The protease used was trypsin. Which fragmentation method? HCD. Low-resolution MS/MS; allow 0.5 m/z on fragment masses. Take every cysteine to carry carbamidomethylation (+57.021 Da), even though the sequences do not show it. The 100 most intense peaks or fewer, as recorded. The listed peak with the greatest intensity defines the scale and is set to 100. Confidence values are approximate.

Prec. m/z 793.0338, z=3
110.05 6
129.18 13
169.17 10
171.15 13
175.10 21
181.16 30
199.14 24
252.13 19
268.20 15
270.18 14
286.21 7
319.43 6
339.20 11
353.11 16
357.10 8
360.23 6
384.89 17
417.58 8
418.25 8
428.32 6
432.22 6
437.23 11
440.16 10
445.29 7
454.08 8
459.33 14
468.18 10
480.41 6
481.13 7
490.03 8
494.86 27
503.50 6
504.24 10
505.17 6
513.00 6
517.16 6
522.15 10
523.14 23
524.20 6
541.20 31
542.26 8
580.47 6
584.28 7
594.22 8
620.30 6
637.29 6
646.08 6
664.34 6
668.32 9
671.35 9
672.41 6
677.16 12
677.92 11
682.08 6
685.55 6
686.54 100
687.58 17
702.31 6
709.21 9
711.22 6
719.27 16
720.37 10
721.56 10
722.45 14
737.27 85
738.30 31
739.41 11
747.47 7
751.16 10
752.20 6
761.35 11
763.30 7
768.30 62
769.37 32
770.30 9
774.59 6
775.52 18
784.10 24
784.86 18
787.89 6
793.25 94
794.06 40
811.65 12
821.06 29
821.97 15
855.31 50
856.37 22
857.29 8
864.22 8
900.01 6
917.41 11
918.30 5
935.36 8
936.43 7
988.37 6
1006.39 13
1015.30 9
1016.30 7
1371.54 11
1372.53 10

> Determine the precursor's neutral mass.
2376.080 Da, found by subtracting 1.00728 from the m/z and multiplying the difference by 3.

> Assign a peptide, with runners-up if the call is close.
1. SQHSTPVPTAPTSACSPSFFDR (99%)

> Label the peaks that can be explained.
- 110.05: imm. H
- 175.10: y1
- 353.11: b3
- 384.89: y6++
- 428.32: y7++
- 437.23: y3
- 440.16: b4
- 468.18: b9++
- 504.24: b10++
- 523.14: b5-H2O
- 541.20: b5
- 542.26: b5 13C
- 584.28: y4
- 594.22: b12-NH3++ or b12-H2O++
- 620.30: b6-H2O
- 637.29: b13-H2O++
- 671.35: y5
- 686.54: y12++
- 719.27: b7-H2O
- 720.37: b7-H2O 13C
- 737.27: b7
- 738.30: b7 13C
- 768.30: y6
- 769.37: y6 13C
- 821.06: y15++
- 855.31: y7
- 856.37: y7 13C
- 917.41: b9-H2O
- 935.36: b9
- 988.37: b10-H2O
- 1006.39: b10
- 1015.30: y8
- 1016.30: y8 13C
- 1371.54: y12
- 1372.53: y12 13C

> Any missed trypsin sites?
None.

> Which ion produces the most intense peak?
The m/z 686.54 peak is y12++, meaning the last 12 residues (PTSACSPSFFDR), charge 2+.

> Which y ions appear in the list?
y1, y3, y4, y5, y6, y7, y8, y12 and y15.

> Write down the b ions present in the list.
b3, b4, b5, b7, b9 and b10.